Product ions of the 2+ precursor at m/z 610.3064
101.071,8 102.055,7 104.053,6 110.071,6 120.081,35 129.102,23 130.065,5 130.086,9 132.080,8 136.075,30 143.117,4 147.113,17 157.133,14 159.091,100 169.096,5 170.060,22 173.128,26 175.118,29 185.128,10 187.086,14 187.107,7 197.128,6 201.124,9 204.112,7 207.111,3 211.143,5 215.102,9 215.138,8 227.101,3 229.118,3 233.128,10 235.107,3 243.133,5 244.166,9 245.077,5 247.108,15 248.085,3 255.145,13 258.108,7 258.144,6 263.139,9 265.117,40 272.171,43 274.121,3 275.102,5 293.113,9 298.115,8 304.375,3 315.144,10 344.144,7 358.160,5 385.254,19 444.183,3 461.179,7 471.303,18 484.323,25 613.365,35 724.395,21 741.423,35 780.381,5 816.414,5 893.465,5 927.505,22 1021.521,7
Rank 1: EYWQEVLPR (0.99)
Modifications: none; Bonds covered: 7 of 8; Observed mass: 1218.598 Da; Residues the ladder does not order: E1-Y2
Assigned peaks:
- 175.118: y1
- 272.171: y2
- 385.254: y3
- 484.323: y4
- 613.365: y5
- 741.423: y6
- 927.505: y7
- 293.113: b2
- 255.145: y2-NH3
- 724.395: y6-NH3
- 275.102: b2-H2O
- 461.179: b3-H2O
- 102.055: a1
- 265.117: a2
- 201.124: EV-CO internal
- 211.143: LP internal
- 229.118: EV internal
- 258.108: QE internal
- 315.144: WQ internal
- 444.183: WQE internal
- 101.071: imm. Q
- 136.075: imm. Y
- 159.091: imm. W

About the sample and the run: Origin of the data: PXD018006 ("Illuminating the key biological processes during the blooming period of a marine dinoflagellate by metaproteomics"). In terms of species, the sample is from Prorocentrum donghaiense. Conditions of this sample: material: cells (field phytoplankton); setting: coastal sea, dinoflagellate bloom area; extract: tryptic peptides, high-pH reversed-phase fraction. enzyme=trypsin. Instrument = Q Exactive HF; fragmentation = HCD.